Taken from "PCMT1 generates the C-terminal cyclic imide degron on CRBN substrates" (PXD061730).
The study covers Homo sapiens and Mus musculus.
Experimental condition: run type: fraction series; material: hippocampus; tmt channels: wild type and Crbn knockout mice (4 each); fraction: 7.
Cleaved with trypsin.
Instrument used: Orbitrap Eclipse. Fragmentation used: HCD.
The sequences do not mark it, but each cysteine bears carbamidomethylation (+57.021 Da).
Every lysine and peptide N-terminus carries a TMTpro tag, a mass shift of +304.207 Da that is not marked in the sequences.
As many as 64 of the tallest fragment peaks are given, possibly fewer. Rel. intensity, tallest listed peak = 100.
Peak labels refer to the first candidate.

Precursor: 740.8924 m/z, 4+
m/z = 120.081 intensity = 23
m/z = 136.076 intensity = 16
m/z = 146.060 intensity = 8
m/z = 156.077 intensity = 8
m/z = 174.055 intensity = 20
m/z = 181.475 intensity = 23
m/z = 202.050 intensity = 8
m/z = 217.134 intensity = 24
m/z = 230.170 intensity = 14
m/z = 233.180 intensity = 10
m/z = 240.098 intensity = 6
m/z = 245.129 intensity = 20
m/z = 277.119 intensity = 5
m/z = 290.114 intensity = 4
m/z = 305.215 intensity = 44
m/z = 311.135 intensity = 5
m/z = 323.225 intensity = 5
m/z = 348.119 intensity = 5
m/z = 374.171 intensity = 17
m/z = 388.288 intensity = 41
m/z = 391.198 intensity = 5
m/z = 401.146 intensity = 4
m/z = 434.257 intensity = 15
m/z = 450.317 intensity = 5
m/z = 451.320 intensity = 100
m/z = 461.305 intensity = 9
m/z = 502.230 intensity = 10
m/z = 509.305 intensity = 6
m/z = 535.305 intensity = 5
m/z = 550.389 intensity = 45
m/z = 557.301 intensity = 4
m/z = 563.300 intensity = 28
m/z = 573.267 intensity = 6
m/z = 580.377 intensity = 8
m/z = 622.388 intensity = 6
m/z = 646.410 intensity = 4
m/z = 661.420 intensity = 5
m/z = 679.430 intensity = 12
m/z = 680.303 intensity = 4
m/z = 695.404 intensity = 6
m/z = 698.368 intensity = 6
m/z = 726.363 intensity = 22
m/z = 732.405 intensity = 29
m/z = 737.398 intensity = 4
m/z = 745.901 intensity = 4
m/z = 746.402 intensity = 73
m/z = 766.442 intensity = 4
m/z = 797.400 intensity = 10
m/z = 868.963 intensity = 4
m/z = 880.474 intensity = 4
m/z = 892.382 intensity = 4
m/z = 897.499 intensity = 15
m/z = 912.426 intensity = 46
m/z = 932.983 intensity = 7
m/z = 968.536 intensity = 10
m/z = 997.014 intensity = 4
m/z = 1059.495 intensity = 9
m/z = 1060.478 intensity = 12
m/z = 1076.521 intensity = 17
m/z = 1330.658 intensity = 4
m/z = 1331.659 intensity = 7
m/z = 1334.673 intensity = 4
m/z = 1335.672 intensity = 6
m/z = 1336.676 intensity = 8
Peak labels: y1 = 451.320; y2 = 550.389; y3 = 679.430; y4 = 897.499; y5 = 968.536; b1 = 434.257; b2 = 563.300; b3 = 726.363; b4 = 797.400; b5 = 912.426; b6 = 1059.495; b7²⁺ = 746.402; b10²⁺ = 932.983; b11²⁺ = 997.014; y3-H2O = 661.420; y4-NH3 = 880.474; b7-H2O²⁺ = 737.398; a2 = 535.305; a3 = 698.368; PF-CO internal = 217.134; PF internal = 245.129; FE internal = 277.119; AW[Dioxidation] internal = 290.114; W[Dioxidation]E internal = 348.119; PFE internal = 374.171; PFEQ internal = 502.230; PFEQA internal = 573.267; FK internal = 580.377; DFK internal = 695.404; ADFK internal = 766.442; imm F = 120.081; imm Y = 136.076; whole tag = 305.215
Proposed sequence: EEYADFKPFEQAW[Dioxidation]EVK
Certainty: 90%
Close rivals: none
Modified residues: dioxidation on W13; Precursor error: -0.7 ppm; Explained intensity: 68%; From protein: Reticulon-4 (Rtn4, Q99P72); Residues: 365-380; Species: Mus musculus; Observed mass: 2959.540 Da